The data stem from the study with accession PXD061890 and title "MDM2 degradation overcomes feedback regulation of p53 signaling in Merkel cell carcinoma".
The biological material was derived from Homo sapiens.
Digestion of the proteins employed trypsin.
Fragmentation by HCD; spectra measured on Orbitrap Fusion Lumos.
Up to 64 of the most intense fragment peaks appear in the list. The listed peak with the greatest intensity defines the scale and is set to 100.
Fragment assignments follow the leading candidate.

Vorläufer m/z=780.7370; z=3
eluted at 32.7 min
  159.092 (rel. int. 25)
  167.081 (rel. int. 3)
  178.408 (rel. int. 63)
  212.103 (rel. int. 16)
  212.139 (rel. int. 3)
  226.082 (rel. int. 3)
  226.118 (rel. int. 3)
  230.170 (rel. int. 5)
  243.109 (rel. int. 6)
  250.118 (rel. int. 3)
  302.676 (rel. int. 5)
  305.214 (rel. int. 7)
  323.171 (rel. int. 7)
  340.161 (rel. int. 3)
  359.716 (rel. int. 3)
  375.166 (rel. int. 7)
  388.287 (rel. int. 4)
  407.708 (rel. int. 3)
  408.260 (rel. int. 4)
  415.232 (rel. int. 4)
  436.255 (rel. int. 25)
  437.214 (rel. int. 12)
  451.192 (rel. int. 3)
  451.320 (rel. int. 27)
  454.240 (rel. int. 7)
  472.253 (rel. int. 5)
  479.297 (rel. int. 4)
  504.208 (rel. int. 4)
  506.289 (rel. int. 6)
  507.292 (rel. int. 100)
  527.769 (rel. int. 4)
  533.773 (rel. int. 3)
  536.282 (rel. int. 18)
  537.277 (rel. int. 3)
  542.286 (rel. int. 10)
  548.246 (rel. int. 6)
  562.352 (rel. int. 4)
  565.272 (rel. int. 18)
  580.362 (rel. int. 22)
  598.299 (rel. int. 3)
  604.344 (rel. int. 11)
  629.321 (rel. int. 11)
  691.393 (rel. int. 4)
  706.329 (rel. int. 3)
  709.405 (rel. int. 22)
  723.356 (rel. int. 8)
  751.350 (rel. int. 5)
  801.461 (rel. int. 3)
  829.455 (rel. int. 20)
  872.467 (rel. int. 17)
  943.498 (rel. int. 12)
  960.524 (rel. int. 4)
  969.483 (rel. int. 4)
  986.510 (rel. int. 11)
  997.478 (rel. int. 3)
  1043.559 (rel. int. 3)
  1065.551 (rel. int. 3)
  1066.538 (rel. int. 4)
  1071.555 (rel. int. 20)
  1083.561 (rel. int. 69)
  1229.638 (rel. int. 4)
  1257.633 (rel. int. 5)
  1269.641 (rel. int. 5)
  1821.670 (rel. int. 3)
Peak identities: [(451.320, "y1 +K[TMTpro]"), (580.362, "y2 +E"), (709.405, "y3 +E"), (872.467, "y4 +Y"), (986.510, "y5 +N"), (1083.561, "y6 +P"), (542.286, "y6^2+"), (1269.641, "y7 +W"), (436.255, "b1 +[TMTpro]-M"), (507.292, "b2 +A"), (604.344, "b3 +P"), (829.455, "b5 +PQ"), (943.498, "b6 +N"), (1071.555, "b7 +Q"), (1257.633, "b8 +W"), (562.352, "y2-18"), (691.393, "y3-18"), (969.483, "y5-17"), (1065.551, "y6-18"), (1066.538, "y6-17"), (533.773, "y6-17^2+"), (408.260, "a1"), (479.297, "a2"), (801.461, "a5"), (1043.559, "a7"), (1229.638, "a8"), (212.103, "internal-PN"), (226.118, "internal-PQ"), (243.109, "internal-QN"), (323.171, "internal-PPQ"), (340.161, "internal-PQN"), (375.166, "internal-PNY"), (437.214, "internal-PPQN"), (504.208, "internal-PNYE"), (565.272, "internal-PPQNQ"), (751.350, "internal-PPQNQW"), (159.092, "imm W"), (305.214, "whole tag")]
First choice: [TMTpro]-MAPPQNQWPNYEEK[TMTpro], probability 99%
Modifications: a TMTpro tag on the N-terminus and a TMTpro tag on K14
Calculated mass: 2339.1865 Da
Bond coverage: 12 of 13
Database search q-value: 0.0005
Protein match: Afadin (AFDN, P55196)
Location: 1242-1255